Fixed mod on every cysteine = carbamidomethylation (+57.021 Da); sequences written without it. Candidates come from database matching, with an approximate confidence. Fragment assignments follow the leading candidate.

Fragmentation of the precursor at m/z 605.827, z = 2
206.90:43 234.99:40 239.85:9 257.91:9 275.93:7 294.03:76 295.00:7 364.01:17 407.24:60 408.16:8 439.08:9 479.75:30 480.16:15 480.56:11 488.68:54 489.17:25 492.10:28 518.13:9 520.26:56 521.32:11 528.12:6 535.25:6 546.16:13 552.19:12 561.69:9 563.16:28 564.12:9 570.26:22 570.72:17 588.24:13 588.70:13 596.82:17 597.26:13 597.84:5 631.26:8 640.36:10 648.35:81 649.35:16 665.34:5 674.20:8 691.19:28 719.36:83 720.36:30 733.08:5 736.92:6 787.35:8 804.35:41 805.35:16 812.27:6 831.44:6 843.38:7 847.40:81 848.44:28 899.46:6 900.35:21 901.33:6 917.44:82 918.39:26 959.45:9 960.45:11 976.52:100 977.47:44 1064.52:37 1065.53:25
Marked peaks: 294.03 [y2 +FK], 407.24 [y3 +I], 520.26 [y4 +L], 648.35 [y5 +Q], 719.36 [y6 +A], 847.40 [y7 +Q], 976.52 [y8 +E], 488.68 [y8++], 570.26 [y9++ +Y], 234.99 [b2 +AY], 364.01 [b3 +E], 492.10 [b4 +Q], 563.16 [b5 +A], 691.19 [b6 +Q], 804.35 [b7 +L], 917.44 [b8 +I], 1064.52 [b9 +F], 631.26 [y5-NH3], 959.45 [y8-NH3], 546.16 [b5-NH3], 674.20 [b6-NH3], 787.35 [b7-NH3], 899.46 [b8-H2O], 900.35 [b8-NH3], 206.90 [a2], 535.25 [a5], 596.82 [precursor-H2O++], 408.16 [y3 isotope], 521.32 [y4 isotope], 564.12 [b5 isotope], 649.35 [y5 isotope], 720.36 [y6 isotope], 805.35 [b7 isotope], 848.44 [y7 isotope], 901.33 [b8-NH3 isotope], 918.39 [b8 isotope], 977.47 [y8 isotope], 1065.53 [b9 isotope]
Candidate peptides:
- AYEQAQLIFK (prob. 99%)
Elemental formula: C57H87N13O16
Cleavages seen: 9 of 9
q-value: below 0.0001
Order taken from the database: none

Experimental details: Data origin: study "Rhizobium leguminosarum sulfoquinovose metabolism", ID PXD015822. Organism(s): Rhizobium cf. leguminosarum. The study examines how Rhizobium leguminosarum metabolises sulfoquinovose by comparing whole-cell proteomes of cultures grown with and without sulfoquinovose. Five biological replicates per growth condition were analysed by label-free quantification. Sample conditions: material: whole cell lysate; treatment: sulfoquinovose. Cleaved with trypsin. Acquisition details: instrument LTQ Orbitrap Elite, fragmentation CID. Fragment tolerance: 0.5 m/z.